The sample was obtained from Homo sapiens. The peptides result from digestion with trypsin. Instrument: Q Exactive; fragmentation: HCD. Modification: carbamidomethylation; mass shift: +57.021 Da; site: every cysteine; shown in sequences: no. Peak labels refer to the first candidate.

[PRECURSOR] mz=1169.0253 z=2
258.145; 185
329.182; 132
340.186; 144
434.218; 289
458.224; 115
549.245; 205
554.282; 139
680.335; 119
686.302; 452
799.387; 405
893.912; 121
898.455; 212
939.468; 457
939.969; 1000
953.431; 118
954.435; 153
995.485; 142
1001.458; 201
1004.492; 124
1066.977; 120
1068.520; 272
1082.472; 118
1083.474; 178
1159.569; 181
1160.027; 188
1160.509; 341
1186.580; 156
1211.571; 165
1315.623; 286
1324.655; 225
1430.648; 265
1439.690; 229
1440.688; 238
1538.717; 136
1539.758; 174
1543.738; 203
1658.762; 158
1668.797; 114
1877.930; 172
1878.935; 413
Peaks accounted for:
434.218: y3
549.245: y4
686.302: y5
799.387: y6
898.455: y7
1186.580: y9
1315.623: y10
1430.648: y11
1543.738: y12
1658.762: y13
893.912: y15(2+)
1001.458: y17(2+)
1066.977: y18(2+)
1160.027: p-18(2+)
1160.509: p-17(2+)
Interpretation: GFMTNGADIDECKVIHDVCR
Estimated confidence: firm, 99%
Bonds covered: 13 of 19
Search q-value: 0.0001
Protein: Fibrillin-1 (FBN1, P35555)
Organism: Homo sapiens
Residues whose order the peaks leave open: G1-F2, T4-N5, G6-A7, C12-K13, V18-R20
Apparently also in the isolation window: SLGAEPLEVDLKESGEGQGGYAK/2 at m/z 1167.58, with b3 258.145, b4 329.182, b5 458.224, y7 680.335, y10 953.431, y11 1082.472